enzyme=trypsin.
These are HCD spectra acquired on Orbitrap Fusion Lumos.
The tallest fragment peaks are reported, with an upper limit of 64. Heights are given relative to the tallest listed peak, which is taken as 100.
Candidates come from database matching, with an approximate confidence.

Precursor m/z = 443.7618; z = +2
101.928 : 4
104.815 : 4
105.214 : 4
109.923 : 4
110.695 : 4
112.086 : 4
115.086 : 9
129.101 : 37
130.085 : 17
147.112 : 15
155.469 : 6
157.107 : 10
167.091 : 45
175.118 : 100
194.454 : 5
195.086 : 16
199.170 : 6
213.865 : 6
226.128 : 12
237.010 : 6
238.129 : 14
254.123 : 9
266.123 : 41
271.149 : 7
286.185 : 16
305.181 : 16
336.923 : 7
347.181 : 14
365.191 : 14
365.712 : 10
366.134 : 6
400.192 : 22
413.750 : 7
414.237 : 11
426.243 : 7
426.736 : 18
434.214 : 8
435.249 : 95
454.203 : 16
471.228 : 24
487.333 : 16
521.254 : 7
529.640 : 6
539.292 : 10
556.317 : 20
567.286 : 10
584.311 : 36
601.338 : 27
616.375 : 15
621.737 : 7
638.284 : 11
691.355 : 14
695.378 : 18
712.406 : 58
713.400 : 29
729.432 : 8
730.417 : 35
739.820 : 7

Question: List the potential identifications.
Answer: RNEAIKR
Confidence: 99%

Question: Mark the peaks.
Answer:
y1: 175.118
y4: 487.333
y5: 616.375
y6: 730.417
y6++: 365.712
b2: 271.149
b3: 400.192
b4: 471.228
b5: 584.311
b6: 712.406
y1-H2O: 157.107
y2-NH3: 286.185
b2-NH3: 254.123
b4-NH3: 454.203
b5-NH3: 567.286
b6-NH3: 695.378
a5: 556.317
p-NH3++: 435.249
imm. R-NH3: 112.086

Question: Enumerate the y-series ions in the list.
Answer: y1, y4, y5 and y6.

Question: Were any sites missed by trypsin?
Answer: The chain stayed uncut after R1 and K6, which makes 2.

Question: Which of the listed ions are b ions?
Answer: b2, b3, b4, b5 and b6.